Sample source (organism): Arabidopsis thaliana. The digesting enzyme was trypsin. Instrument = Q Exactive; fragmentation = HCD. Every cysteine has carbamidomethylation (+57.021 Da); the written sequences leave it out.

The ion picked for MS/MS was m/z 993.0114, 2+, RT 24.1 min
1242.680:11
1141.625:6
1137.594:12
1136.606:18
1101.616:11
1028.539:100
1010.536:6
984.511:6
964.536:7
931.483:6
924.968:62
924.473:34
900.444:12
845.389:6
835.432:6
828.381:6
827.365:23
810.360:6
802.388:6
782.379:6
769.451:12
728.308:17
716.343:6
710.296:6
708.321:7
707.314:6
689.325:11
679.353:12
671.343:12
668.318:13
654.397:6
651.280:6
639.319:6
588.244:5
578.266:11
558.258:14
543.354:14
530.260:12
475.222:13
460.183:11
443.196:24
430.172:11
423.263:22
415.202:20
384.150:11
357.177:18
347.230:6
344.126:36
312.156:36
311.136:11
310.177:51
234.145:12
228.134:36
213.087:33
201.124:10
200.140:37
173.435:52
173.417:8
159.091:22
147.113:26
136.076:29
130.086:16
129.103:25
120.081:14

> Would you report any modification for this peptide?
None to report.

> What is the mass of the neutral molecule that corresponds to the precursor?
M = (m/z − 1.00728) × 2 = 1984.008 Da.

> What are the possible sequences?
NLENQEGVHNLSNIIYK 99%

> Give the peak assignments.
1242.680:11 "?"
1141.625:6 "?"
1137.594:12 "?"
1136.606:18 "?"
1101.616:11 "y9"
1028.539:100 "?"
1010.536:6 "?"
984.511:6 "p-NH3(2+)"
964.536:7 "y8"
931.483:6 "?"
924.968:62 "?"
924.473:34 "?"
900.444:12 "?"
845.389:6 "?"
835.432:6 "?"
828.381:6 "?"
827.365:23 "?"
810.360:6 "?"
802.388:6 "?"
782.379:6 "?"
769.451:12 "?"
728.308:17 "?"
716.343:6 "b13-H2O(2+)"
710.296:6 "?"
708.321:7 "?"
707.314:6 "?"
689.325:11 "?"
679.353:12 "?"
671.343:12 "?"
668.318:13 "b12(2+)"
654.397:6 "?"
651.280:6 "?"
639.319:6 "?"
588.244:5 "?"
578.266:11 "?"
558.258:14 "?"
543.354:14 "?"
530.260:12 "?"
475.222:13 "?"
460.183:11 "?"
443.196:24 "?"
430.172:11 "?"
423.263:22 "y3"
415.202:20 "?"
384.150:11 "?"
357.177:18 "b3"
347.230:6 "?"
344.126:36 "?"
312.156:36 "?"
311.136:11 "?"
310.177:51 "y2"
234.145:12 "?"
228.134:36 "b2"
213.087:33 "?"
201.124:10 "?"
200.140:37 "a2"
173.435:52 "?"
173.417:8 "?"
159.091:22 "?"
147.113:26 "y1"
136.076:29 "imm(Y)"
130.086:16 "y1-NH3"
129.103:25 "y1-H2O"
120.081:14 "?"

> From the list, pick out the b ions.
b2, b3 and b12.

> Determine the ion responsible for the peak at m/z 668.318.
Identity of m/z 668.318: b12(2+) - the first 12 residues (NLENQEGVHNLS), charge 2+.